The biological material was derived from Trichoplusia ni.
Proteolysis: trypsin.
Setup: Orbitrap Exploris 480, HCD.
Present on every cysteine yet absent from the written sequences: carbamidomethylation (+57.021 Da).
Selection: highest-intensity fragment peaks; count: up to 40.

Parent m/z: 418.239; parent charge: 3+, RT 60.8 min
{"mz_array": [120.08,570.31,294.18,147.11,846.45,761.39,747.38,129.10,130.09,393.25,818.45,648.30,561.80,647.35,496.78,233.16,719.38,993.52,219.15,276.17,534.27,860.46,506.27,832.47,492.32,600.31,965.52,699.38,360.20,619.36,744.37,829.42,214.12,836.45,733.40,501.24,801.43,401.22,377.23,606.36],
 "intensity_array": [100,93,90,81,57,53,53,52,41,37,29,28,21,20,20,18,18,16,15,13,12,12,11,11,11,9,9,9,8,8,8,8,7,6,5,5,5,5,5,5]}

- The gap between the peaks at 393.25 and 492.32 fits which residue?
  Gap of 99.07 observed, consistent with residue mass 99.07 for valine (V).

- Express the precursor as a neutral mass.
  It is 1251.695 Da, since (m/z − 1.00728) × 3 gives that value.

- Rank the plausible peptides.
  LFRTENVVFK - confident, 99%

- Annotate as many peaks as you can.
  147.11 → y1
294.18 → y2
393.25 → y3
492.32 → y4
606.36 → y5
836.45 → y7
496.78 → y8++
570.31 → y9++
647.35 → b5
761.39 → b6
860.46 → b7
129.10 → y1-H2O
130.09 → y1-NH3
276.17 → y2-H2O
561.80 → y9-NH3++
744.37 → b6-NH3
233.16 → a2
619.36 → a5
733.40 → a6
832.47 → a7
214.12 → int. NV
501.24 → int. RTEN
534.27 → int. FRTE
120.08 → immonium F

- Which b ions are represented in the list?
  b5, b6 and b7.